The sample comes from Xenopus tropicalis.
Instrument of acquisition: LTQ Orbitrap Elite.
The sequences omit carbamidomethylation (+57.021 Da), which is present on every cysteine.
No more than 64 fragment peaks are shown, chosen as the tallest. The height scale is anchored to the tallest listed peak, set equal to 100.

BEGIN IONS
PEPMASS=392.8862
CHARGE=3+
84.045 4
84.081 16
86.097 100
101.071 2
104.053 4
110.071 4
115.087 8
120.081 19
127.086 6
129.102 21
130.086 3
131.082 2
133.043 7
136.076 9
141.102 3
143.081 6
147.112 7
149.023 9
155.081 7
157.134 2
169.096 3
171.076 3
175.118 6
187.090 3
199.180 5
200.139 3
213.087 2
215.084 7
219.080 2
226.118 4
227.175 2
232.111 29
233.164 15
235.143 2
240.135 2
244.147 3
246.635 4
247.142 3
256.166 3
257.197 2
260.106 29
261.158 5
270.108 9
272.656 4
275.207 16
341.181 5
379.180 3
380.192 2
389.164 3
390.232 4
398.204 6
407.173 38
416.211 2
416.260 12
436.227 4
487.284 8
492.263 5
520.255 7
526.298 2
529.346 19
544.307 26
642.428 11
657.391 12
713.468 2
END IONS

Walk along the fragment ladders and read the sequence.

The precursor appears at m/z 392.8862 with charge 3+; its neutral mass is 1175.637 Da.

y series, read from the C-terminus, beginning at water plus a proton (19.018):
y1 147.112: +128.094 = K
y2 275.207: +128.095 = K
y3 390.232: +115.025 = D
y4 487.284: +97.052 = P
y5 544.307: +57.023 = G
y6 657.391: +113.084 = L/I
Step from the final y ion to the whole peptide (MH+): 519.25 = a gap, left open

With a proton (1.007) as the starting point, the b ladder from the N-terminus reads:
b2 260.106: +259.099 = a mass that would fit C(+57.02) + V, or M + Q
b3 407.173: +147.067 = F
b4 520.255: +113.082 = L/I

So far the sequence reads {259.099}FLLGPDKK, with masses in place of the unread parts. Each L may be isoleucine.

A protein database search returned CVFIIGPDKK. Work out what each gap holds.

C(cam)V weighs 259.099, for the gap of 259.099.
Its calculated mass is 1175.637 Da, and the precursor gives 1175.637.

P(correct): 99%
Peak identities:
| m/z | ion |
|---|---|
| 86.097 | immonium L/I |
| 407.173 | b3 |
| 232.111 | a2 |
| 260.106 | b2 |
| 544.307 | y5 |
| 129.102 | y1-H2O |
| 120.081 | immonium F |
| 275.207 | y2 |
| 84.081 | immonium K-NH3 |
| 233.164 | internal FI-CO |
| 657.391 | y6 |
| 270.108 | internal GPD |
| 487.284 | y4 |
| 147.112 | y1 |
| 520.255 | b4 |
| 155.081 | internal GP |
| 133.043 | a1 |
| 127.086 | internal GP-CO |
| 398.204 | internal GPDK |
| 199.180 | internal II-CO |
| 341.181 | internal PDK |
| 492.263 | a4 |
| 261.158 | internal FI |
| 390.232 | y3 |
| 272.656 | y5++ |
| 130.086 | y1-NH3 |
| 247.142 | internal VF |
| 244.147 | y4++ |
| 379.180 | a3 |
| 389.164 | b3-H2O |
| 257.197 | y2-H2O |
| 213.087 | internal PD |
| 227.175 | internal II |
| 235.143 | y4-H2O++ |
| 526.298 | y5-H2O |